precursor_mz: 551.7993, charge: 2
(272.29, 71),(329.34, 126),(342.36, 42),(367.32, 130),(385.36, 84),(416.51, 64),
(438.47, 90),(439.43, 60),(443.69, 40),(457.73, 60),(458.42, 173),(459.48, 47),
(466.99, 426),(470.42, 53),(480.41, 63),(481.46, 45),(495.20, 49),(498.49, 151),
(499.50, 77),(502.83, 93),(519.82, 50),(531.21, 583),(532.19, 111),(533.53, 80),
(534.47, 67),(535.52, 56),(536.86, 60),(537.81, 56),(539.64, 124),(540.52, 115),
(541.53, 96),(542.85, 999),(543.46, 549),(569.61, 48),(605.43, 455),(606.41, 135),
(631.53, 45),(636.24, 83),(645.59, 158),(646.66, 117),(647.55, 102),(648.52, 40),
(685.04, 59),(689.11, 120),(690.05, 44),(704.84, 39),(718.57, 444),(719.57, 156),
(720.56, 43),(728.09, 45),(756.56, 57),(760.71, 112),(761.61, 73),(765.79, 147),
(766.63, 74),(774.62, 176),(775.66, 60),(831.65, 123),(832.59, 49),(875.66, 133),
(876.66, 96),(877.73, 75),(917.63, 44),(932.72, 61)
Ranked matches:
- GLTLIM[Oxidation]EPGR: 99%
Chemical formula: C47H83N13O15S
Calculated monoisotopic mass: 1101.5852 Da
Matched intensity: 51%
Observed mass: 1101.584 Da
What each peak is: b3 = 272.29, y3 = 329.34, b4-18 = 367.32, b4 = 385.36, y7^2+ = 416.51, y4 = 458.42, y4 iso1 = 459.48, y8^2+ = 466.99, b5-18 = 480.41, b5 = 498.49, p-18^2+ = 542.85, y5 = 605.43, y5 iso1 = 606.41, b6 = 645.59, y6 = 718.57, y6 iso1 = 719.57, b7-18 = 756.56, b7 = 774.62, b7 iso1 = 775.66, y7 = 831.65, y7 iso1 = 832.59, y8 = 932.72

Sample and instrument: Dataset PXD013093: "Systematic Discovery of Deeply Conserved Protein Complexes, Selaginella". Sample origin: Selaginella moellendorffii. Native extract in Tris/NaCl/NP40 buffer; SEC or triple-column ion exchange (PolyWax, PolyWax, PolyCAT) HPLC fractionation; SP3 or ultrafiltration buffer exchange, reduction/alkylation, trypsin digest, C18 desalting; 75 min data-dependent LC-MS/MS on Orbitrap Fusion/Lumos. The sample: run type: fraction series; material: green tissue; extract: native protein extract, size exclusion chromatography; fraction: SEC fraction 23. Digestion was done with trypsin. Source instrument: Orbitrap Fusion Lumos. Fragment masses are of low resolution, good to about 0.5 m/z.